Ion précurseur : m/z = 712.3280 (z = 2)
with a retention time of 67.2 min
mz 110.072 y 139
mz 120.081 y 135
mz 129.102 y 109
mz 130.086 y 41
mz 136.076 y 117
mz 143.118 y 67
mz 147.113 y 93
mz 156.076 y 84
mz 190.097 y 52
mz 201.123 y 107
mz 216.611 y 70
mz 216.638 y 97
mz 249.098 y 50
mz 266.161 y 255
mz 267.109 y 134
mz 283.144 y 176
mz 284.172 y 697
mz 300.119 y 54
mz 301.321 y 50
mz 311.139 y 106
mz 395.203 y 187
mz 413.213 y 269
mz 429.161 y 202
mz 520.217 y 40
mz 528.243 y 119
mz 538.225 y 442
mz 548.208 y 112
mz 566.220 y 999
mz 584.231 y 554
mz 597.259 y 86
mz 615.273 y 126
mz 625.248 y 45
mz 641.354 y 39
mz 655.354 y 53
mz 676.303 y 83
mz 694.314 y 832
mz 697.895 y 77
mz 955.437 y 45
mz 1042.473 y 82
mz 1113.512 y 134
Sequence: YFASSFEWCRK
Confidence in the match: strong
Molecular formula: C67H90N16O17S | Monoisotopic mass: 1422.6391 Da | Bonds covered: 4 of 10 | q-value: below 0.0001 | Protein's organism: Mus musculus | Observed mass: 1422.641 Da | Residues the ladder does not order: Y1-F2, S5-R10
Fragment assignments: 120.081 = imm. F | 129.102 = y(1)-H2O | 130.086 = y(1)-NH3 | 136.076 = imm. Y | 147.113 = y(1) | 283.144 = a(2) | 311.139 = b(2) | 538.225 = b(5)-H2O | 955.437 = y(7) | 1042.473 = y(8) | 1113.512 = y(9)

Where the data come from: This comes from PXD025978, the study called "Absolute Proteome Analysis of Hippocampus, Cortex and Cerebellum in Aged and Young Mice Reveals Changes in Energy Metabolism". The biological material was derived from Mus musculus. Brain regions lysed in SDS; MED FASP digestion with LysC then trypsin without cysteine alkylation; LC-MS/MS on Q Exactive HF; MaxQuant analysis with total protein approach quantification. Sample conditions: strain: C57BL/10J; extract: SDS lysate, MED FASP LysC and trypsin digest. Digestion of the proteins employed trypsin. Mass spectrometer: Q Exactive HF. Fragmentation method: HCD.